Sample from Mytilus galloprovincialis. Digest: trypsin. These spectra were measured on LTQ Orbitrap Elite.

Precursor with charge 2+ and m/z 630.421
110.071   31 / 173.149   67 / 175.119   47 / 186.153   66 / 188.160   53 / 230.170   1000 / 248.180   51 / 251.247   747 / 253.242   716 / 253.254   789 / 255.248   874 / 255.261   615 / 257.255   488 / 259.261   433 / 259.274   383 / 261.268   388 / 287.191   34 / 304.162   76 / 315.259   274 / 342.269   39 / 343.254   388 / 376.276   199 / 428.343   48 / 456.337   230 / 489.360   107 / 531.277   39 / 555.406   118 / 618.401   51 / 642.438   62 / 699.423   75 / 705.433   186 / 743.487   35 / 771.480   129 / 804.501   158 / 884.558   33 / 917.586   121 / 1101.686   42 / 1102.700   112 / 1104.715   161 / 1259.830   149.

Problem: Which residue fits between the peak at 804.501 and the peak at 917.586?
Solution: With a residue mass of 113.084, leucine or isoleucine (L/I) matches the gap of 113.085.

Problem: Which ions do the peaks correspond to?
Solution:
376.276  y1 +K(+229.16)
489.360  y2 +I
618.401  y3 +E
705.433  y4 +S
804.501  y5 +V
917.586  y6 +I
343.254  b1 +(+229.16)-I
456.337  b2 +I
555.406  b3 +V
642.438  b4 +S
771.480  b5 +E
884.558  b6 +I
315.259  a1
428.343  a2
743.487  a5
1259.830  precursor
230.170  intact tag

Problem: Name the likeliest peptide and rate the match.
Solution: (+229.16)-IIVSEIK(+229.16)
Probability: 0.99